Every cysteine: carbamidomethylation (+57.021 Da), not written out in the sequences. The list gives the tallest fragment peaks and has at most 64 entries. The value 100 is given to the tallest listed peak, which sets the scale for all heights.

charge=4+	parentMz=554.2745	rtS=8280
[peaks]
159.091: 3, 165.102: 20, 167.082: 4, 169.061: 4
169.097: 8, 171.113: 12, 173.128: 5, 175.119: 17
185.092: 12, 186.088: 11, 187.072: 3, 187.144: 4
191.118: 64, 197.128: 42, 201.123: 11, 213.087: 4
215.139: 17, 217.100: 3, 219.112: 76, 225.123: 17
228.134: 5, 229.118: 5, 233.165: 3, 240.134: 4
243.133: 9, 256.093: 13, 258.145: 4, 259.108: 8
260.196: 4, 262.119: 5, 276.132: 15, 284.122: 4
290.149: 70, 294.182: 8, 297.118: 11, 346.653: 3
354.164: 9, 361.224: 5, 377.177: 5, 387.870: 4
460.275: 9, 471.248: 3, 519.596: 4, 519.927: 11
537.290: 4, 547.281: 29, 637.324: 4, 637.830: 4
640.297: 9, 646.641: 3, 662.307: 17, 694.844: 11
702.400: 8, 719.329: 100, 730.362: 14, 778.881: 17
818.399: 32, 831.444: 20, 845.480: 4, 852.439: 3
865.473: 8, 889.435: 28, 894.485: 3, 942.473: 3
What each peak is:
| m/z | ion |
|---|---|
| 215.14 | a2 |
| 225.12 | b2-H2O |
| 243.13 | b2 |
| 354.16 | b3-H2O |
| 519.60 | y14+++ |
| 537.29 | y9++ |
| 637.32 | y11++ |
| 637.83 | y11++ iso1 |
| 640.30 | b6-H2O |
| 694.84 | y12++ |
| 730.36 | y13++ |
| 778.88 | y14++ |
| 865.47 | y7 |
Matches:
* EIEGQTPADAEAHFLENSKK 90%
Modified residues: none; Chemical formula: C95H148N26O35; Monoisotopic mass: 2213.0600 Da; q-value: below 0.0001; Order not shown by the fragments: E1-I2, E3-T6, A10-E11, A12-H13, F14-K20

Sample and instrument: The sample was taken from Trichoplax sp. H2. FASP digestion of pooled Trichoplax (10 or 30 animals), 0.8-3 ug peptide, nanoLC 75 cm C18 column with 460 min gradient, Q Exactive Plus. Conditions of this sample: material: whole animals. The protein sample was treated with trypsin for digestion. Fragmentation method: HCD.